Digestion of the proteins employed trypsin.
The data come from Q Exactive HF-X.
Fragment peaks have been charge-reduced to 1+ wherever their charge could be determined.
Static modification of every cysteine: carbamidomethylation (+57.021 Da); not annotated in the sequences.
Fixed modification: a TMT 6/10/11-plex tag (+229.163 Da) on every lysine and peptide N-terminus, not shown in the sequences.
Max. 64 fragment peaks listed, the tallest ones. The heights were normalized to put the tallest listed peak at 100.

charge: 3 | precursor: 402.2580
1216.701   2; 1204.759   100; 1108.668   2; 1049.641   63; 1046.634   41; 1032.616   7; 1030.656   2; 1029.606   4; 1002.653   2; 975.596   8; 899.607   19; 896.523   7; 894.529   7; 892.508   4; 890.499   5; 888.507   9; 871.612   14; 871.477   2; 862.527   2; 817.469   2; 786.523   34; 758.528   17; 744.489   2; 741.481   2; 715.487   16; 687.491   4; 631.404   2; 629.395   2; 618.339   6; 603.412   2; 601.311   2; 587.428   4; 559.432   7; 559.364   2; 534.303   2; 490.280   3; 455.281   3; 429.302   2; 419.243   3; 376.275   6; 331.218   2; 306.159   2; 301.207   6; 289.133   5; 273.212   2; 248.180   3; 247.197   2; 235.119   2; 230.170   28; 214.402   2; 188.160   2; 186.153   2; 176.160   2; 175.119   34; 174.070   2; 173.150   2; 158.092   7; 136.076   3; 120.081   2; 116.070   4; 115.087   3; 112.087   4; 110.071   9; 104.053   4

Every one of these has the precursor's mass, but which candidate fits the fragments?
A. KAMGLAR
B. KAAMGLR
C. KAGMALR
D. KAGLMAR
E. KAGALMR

Candidate E.

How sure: 0.98
Marked peaks:
175.119	y1 +R
306.159	y2 +M
419.243	y3 +L
490.280	y4 +A
618.339	y6 +AG
587.428	b1 +K
715.487	b3 +AG
786.523	b4 +A
899.607	b5 +L
1030.656	b6 +M
158.092	y1-NH3
289.133	y2-NH3
601.311	y6-NH3
559.432	a1
687.491	a3
758.528	a4
871.612	a5
1002.653	a6
1204.759	parent
104.053	imm. M
112.087	imm. R-NH3
230.170	cleaved tag